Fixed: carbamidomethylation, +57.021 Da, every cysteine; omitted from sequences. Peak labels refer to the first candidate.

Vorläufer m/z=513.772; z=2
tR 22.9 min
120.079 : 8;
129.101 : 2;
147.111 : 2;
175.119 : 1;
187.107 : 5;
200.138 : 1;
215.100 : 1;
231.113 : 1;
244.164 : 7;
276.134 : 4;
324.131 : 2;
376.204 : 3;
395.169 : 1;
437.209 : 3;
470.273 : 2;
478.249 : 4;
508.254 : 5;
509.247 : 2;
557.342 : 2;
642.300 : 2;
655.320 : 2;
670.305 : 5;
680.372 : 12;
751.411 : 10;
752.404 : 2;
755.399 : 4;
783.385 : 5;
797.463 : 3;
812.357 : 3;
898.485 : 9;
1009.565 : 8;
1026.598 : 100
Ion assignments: 147.111 [y1]; 244.164 [y2]; 680.372 [y6]; 751.411 [y7]; 376.204 [y7²⁺]; 898.485 [y8]; 478.249 [y9²⁺]; 276.134 [b3]; 670.305 [b7]; 783.385 [b8]; 129.101 [y1-H2O]; 642.300 [a7]; 324.131 [int. GEH]; 395.169 [int. AGEH]; 120.079 [imm. F]
Best candidate: AGFAGEHIPK, probability 0.99
Mods: none
Calculated monoisotopic mass: 1025.5294 Da
Matched intensity: 34%
Bonds covered: 7 of 9
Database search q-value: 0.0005
From protein: Actin-related protein 1 (Arp1, P45889)
Taxon: Drosophila melanogaster

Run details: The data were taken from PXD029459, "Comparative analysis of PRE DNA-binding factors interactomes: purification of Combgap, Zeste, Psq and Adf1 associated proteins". Source species: Drosophila melanogaster. Sample conditions: strain: S2 cells; material: nuclear extract; extract: immunoprecipitation eluate. The proteins had been digested by trypsin. The spectra were recorded on Orbitrap Fusion Lumos.